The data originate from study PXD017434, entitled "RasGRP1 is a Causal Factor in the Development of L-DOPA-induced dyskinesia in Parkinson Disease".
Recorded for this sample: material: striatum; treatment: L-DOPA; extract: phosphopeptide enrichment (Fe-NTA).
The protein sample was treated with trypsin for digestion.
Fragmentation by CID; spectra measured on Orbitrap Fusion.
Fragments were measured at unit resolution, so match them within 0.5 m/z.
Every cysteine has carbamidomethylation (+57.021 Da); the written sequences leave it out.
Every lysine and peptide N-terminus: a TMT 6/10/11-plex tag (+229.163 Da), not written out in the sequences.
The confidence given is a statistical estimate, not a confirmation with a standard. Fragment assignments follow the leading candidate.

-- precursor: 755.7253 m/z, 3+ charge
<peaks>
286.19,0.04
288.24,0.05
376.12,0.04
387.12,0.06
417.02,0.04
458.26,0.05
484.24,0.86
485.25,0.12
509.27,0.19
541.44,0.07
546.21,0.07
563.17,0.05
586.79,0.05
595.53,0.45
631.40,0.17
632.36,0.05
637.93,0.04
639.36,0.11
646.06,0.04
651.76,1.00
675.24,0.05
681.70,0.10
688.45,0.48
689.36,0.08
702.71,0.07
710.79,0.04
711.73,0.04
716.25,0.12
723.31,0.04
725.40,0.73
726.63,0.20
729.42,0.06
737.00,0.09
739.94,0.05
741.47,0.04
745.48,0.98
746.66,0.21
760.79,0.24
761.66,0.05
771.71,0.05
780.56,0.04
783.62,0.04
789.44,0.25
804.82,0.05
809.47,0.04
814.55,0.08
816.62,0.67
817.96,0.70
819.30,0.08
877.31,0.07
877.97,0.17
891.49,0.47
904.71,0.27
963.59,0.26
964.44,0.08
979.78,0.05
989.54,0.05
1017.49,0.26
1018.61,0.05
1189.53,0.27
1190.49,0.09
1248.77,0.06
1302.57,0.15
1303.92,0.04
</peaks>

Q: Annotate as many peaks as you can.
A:
y2: 288.24
y3: 387.12
b3: 458.26
y4: 484.24
y4 M+1: 485.25
b8(2+): 509.27
b4-H3PO4: 541.44
b10(2+): 595.53
y5: 631.40
y5 M+1: 632.36
b4: 639.36
b11(2+): 651.76
y13(2+): 681.70
y6: 688.45
y6 M+1: 689.36
b12(2+): 725.40
y7: 745.48
y7 M+1: 746.66
b13(2+): 760.79
b14-H2O(2+): 780.56
b14(2+): 789.44
y8: 816.62
b15(2+): 817.96
b16(2+): 891.49
y17(2+): 904.71
y9: 963.59
y9 M+1: 964.44
b8: 1017.49
b8 M+1: 1018.61
b10: 1189.53
b10 M+1: 1190.49
y12: 1248.77
b11: 1302.57

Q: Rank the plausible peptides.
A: GGNT[+79.9663]PPALGDLFAGGFPVLR
Confidence: high, 99%
Competing matches: -

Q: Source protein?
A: WAS/WASL-interacting protein family member 3 (Wipf3, P0C7L0), residues 103 to 122.

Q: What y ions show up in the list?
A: y2, y3, y4, y5, y6, y7, y8, y9, y12, y13 and y17.

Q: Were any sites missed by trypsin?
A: None present.

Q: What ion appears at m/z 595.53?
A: What appears at m/z 595.53 is b10(2+), namely the first 10 residues (GGNTPPALGD), charge 2+.